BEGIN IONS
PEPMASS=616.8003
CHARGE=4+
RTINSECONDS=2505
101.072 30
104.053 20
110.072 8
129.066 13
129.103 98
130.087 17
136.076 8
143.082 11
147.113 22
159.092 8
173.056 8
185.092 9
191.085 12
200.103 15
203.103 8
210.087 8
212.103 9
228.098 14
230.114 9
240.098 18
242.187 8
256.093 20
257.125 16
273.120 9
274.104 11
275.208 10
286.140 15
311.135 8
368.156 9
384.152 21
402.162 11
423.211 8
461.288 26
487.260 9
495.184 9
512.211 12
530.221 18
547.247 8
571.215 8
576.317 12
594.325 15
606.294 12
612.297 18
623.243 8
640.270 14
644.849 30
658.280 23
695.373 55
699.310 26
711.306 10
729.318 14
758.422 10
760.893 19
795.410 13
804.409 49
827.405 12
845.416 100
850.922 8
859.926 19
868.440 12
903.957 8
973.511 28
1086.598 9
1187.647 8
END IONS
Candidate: N(deam)GTQQQAQSMTTTIKPGDDWKK - 99%
Modifications: deamidation on N1
Precursor error: +0.8 ppm
Bond coverage: 18 of 21
Taxon: Homo sapiens
Fragment matches:
147.113,y1
275.208,y2
461.288,y3
576.317,y4
845.416,y7
423.211,y7^2
973.511,y8
487.260,y8^2
1086.598,y9
1187.647,y10
594.325,y10^2
644.849,y11^2
695.373,y12^2
760.893,y13^2
804.409,y14^2
868.440,y15^2
903.957,y16^2
173.056,b2
274.104,b3
402.162,b4
530.221,b5
658.280,b6
729.318,b7
129.103,y1-H2O
130.087,y1-NH3
827.405,y7-H2O
795.410,y14-H2O^2
859.926,y15-NH3^2
256.093,b3-H2O
384.152,b4-H2O
512.211,b5-H2O
640.270,b6-H2O
711.306,b7-H2O
612.297,precursor-H2O^4
185.092,int TT-H2O
200.103,int QA
203.103,int TT
212.103,int TQ-H2O
230.114,int TQ
242.187,int IK
257.125,int QQ
571.215,int PGDDW
699.310,int PGDDWK
101.072,Imm-Q
104.053,Imm-M
159.092,Imm-W

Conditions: The sample originates from Homo sapiens. Sample details: material: bladder tissue; method: LC-MS/MS, Q Exactive HF. Ions fragmented via HCD.